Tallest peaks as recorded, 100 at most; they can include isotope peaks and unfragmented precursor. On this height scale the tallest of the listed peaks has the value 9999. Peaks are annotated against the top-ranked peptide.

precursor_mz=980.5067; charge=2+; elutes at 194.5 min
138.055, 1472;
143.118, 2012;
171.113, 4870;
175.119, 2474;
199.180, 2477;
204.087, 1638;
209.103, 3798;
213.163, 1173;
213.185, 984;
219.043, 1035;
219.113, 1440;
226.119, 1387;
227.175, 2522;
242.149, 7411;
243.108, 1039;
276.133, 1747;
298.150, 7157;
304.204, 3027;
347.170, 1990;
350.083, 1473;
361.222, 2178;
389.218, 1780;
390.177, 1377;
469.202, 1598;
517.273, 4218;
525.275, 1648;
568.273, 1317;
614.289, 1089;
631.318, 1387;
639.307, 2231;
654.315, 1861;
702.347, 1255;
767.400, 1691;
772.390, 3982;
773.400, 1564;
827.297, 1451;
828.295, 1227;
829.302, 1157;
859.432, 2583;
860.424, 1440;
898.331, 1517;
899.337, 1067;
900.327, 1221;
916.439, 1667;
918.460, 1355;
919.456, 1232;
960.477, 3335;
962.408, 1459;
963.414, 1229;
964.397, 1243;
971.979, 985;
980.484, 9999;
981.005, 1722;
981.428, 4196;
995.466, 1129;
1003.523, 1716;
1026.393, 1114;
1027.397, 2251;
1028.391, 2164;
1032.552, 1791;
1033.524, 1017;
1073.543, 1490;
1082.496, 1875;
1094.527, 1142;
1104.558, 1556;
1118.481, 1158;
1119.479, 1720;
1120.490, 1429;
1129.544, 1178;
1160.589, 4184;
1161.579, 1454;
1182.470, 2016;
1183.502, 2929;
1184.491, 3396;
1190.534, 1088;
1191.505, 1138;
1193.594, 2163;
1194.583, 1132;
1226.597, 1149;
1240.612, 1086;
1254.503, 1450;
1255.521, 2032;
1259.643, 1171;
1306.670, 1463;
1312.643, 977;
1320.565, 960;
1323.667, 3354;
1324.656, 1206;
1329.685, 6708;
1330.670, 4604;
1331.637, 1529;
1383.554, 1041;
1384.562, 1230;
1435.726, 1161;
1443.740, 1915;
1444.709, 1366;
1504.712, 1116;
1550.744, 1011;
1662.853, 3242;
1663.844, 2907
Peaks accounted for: 298.150 y3 | 525.275 y5 | 654.315 y6 | 767.400 y7 | 1003.523 y9 | 1104.558 y10 | 1329.685 y12 | 1443.740 y13 | 171.113 b2 | 242.149 b3 | 389.218 b4 | 517.273 b5 | 631.318 b6 | 1094.527 b10 | 1193.594 b11 | 1306.670 b12 | 1435.726 b13 | 1662.853 b15 | 1312.643 y12-NH3 | 614.289 b6-NH3 | 143.118 a2 | 361.222 a4 | 971.979 precursor-NH3^2 | 347.170 int(AFQ) | 390.177 int(FQN) | 1663.844 b15 iso1
Likeliest peptide: AVAFQNPQTHVIENLHAA
Est. probability: 0.99
PTMs: none
Calculated monoisotopic mass: 1958.9963 Da
Cleavages seen: 12 of 17
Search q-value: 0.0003

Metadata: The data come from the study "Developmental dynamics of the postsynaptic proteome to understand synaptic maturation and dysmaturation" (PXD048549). Species in the dataset: Callithrix jacchus and Mus musculus. Sample details: health: normal; time: adult; extract: postsynaptic density fraction. Protease: trypsin. Tandem mass spectra were obtained on Q Exactive HF-X by means of HCD fragmentation.